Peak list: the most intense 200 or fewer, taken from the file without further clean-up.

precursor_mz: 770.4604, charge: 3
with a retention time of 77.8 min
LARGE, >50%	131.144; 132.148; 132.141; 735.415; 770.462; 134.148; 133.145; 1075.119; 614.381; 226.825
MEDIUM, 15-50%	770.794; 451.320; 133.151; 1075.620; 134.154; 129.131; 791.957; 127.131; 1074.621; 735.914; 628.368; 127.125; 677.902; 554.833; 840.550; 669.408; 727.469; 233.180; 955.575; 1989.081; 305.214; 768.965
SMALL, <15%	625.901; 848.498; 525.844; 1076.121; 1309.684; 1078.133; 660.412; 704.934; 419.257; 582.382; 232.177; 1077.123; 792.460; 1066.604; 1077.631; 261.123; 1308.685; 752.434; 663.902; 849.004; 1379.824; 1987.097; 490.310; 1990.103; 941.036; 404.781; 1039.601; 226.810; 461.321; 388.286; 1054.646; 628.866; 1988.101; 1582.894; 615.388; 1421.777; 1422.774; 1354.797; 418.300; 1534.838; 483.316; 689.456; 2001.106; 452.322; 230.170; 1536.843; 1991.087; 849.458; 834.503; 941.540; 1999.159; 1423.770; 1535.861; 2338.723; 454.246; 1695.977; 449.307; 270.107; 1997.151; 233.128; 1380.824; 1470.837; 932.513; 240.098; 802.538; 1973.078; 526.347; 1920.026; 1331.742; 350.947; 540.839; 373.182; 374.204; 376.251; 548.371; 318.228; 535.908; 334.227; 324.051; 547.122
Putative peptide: (+304.21)-NQK(+304.21)EFVDLIYK(+304.21)
ID confidence: 0.99
Modifications: a TMTpro tag on the N-terminus, a TMTpro tag on K3 and a TMTpro tag on K11
Formula: C89[13C]21H176N18[15N]6O28
Precursor mass error: -0.8 ppm
Share of listed intensity explained: 64%
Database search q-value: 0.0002
Species: Bdellovibrio bacteriovorus
Residues whose order the peaks leave open: Q2-K3
Fragment ions:
127.125,tag reporter
127.131,tag reporter
129.131,tag reporter
131.144,tag reporter
132.141,tag reporter
132.148,tag reporter
133.145,tag reporter
133.151,tag reporter
134.148,tag reporter
134.154,tag reporter
305.214,tag ion
419.257,b1
451.320,y1
452.322,y1 isotope
490.310,b3++
554.833,b4++
614.381,y2
615.388,y2 isotope
628.368,b5++
628.866,b5++ isotope
677.902,b6++
727.469,y3
735.415,b7++
735.914,b7++ isotope
770.462,prec+++
770.794,prec+++ isotope
791.957,b8++
792.460,b8++ isotope
840.550,y4
848.498,b9++
849.004,b9++ isotope
955.575,y5
1054.646,y6
1354.797,b6
1582.894,b8
1695.977,b9

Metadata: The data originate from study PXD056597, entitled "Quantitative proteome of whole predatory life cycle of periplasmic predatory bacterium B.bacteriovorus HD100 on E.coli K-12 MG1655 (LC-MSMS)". Species of origin: Bdellovibrio bacteriovorus HD100. The sample: strain: HD100 and K-12 MG1655; material: cell pellet; genotype: wild type; medium: Ca/HEPES buffer. Proteolysis was carried out with trypsin. Acquired on Orbitrap Fusion Lumos.